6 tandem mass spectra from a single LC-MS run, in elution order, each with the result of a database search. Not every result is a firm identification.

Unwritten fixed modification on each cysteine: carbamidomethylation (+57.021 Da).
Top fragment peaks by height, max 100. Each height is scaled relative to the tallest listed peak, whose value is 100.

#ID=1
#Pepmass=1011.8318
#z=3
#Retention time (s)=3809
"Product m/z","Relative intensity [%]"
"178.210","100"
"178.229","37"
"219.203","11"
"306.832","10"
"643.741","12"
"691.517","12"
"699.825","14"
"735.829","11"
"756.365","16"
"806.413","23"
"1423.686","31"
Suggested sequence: AKDTSSEEVNLSHIVPCEPVPEEK[+114.0429]PK
Confidence: 0.45
Alternative assignments: AKDTSSEEVNLSHIVPCEPVPEEKPK[+114.0429], probability 0.15; none of these, probability 0.40
These differ only in where the modification sits.
Observed mass: 3032.474 Da
Ion assignments under the best match: y11 (1423.686) | b14^2+ (756.365) | b13^2+ (699.825)

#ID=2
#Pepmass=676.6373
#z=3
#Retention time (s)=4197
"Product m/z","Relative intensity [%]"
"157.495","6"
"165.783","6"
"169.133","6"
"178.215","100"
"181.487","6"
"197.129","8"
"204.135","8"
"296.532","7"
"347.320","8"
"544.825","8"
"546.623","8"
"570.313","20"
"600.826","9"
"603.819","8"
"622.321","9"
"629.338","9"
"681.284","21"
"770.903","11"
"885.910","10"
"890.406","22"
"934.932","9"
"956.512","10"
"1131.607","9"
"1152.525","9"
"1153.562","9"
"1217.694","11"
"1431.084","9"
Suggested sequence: CPPCTFLTQK[+114.0429]WCMGK
Confidence: 0.90
Alternative assignments: none
Precursor mass error: +0.7 ppm | Backbone bonds with an ion: 4 of 14 | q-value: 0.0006 | Observed mass: 2026.890 Da
Ion assignments: y5 (681.284) | y13^2+ (885.910) | y8 (1152.525) | y2 (204.135)

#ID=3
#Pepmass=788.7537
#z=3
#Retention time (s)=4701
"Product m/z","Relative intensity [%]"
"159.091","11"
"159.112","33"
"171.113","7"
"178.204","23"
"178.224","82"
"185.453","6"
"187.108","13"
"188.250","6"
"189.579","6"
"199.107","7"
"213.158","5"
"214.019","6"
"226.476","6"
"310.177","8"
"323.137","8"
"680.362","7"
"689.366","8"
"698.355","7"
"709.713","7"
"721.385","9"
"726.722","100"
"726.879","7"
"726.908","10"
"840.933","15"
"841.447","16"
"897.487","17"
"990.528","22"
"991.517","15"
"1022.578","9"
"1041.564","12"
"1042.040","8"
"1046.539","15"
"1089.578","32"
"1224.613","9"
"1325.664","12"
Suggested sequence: SVPTWLK[+114.0429]LTSDDVKEQIYK
Confidence: 0.90
Alternative assignments: none
Precursor mass error: +0.8 ppm | Backbone bonds with an ion: 7 of 18 | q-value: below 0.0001 | Observed mass: 2363.239 Da
Ion assignments: y17^3+ (726.722) | a2 (159.112) | y17^2+ (1089.578) | y15^2+ (990.528) | y14^2+ (897.487) | b2 (187.108) | y11 (1325.664) | imm W (159.091) | y10 (1224.613) | b8-NH3 (1022.578) | y2 (310.177) | y5 (680.362)

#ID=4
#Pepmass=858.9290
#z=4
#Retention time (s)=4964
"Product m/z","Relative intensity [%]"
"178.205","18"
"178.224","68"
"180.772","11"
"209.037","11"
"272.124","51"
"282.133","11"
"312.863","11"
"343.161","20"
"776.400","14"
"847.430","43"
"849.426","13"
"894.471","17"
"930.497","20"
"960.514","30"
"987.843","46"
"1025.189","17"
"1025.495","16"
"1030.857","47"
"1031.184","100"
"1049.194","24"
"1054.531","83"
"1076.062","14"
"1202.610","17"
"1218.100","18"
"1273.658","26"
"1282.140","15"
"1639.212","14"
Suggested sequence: GDVAEGDLIEHFSQFGTVEKAEIIADK[+114.0429]QSGK
Confidence: 0.90
Alternative assignments: none
Precursor mass error: +0.7 ppm | Backbone bonds with an ion: 10 of 30 | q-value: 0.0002 | Observed mass: 3431.687 Da
Ion assignments: y27^3+ iso1 (1031.184) | y28^3+ (1054.531) | b3 (272.124) | y27^3+ (1030.857) | y26^3+ (987.843) | y7 (847.430) | y8 (960.514) | y11 (1273.658) | y24^3+ (930.497) | b4 (343.161) | y16^2+ (894.471) | y22^2+ (1282.140) | y6 (776.400)

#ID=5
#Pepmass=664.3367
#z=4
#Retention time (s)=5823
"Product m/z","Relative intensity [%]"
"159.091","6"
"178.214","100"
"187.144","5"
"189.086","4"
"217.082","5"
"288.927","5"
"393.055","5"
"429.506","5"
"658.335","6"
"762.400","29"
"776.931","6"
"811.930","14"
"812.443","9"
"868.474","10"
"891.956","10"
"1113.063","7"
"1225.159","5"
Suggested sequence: SETITEEELVGLMNKFVEDTK[+114.0429]K
Confidence: 0.40
Alternative assignments: SETITEEELVGLMNK[+114.0429]FVEDTKK, probability 0.15; none of these, probability 0.45
These differ only in where the modification sits.
Observed mass: 2653.318 Da
Ion assignments under the best match: y12^2+ (762.400) | y13^2+ (811.930) | y14^2+ (868.474) | b2 (217.082) | a2 (189.086)

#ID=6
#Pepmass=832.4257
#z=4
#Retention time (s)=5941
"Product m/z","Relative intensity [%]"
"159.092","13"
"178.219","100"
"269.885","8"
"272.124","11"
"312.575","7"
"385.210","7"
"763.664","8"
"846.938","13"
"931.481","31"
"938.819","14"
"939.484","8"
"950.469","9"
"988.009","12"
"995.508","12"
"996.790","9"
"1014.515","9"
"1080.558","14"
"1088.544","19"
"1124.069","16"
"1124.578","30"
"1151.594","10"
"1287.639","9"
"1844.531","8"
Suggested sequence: AAELEPDQLLAWQGLANLYEK[+114.0429]YNHINAK
Confidence: 0.55
Alternative assignments: none of these, probability 0.45
Observed mass: 3325.674 Da
Ion assignments: y15^2+ (931.481) | y18^2+ iso1 (1124.578) | y17^2+ (1088.544) | y18^2+ (1124.069) | b10 (1080.558) | imm W (159.092) | y16^2+ (995.508) | b3 (272.124) | b11 (1151.594) | b4 (385.210)

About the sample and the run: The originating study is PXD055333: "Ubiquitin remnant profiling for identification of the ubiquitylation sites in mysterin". Sample from Homo sapiens. The sample: strain: HEK293T; material: cells; genotype: mysterin wild type overexpression; extract: K-ε-GG ubiquitin remnant peptide enrichment. The proteins were cleaved with trypsin. The measurements used Orbitrap Fusion Lumos as the mass spectrometer and HCD for fragmentation.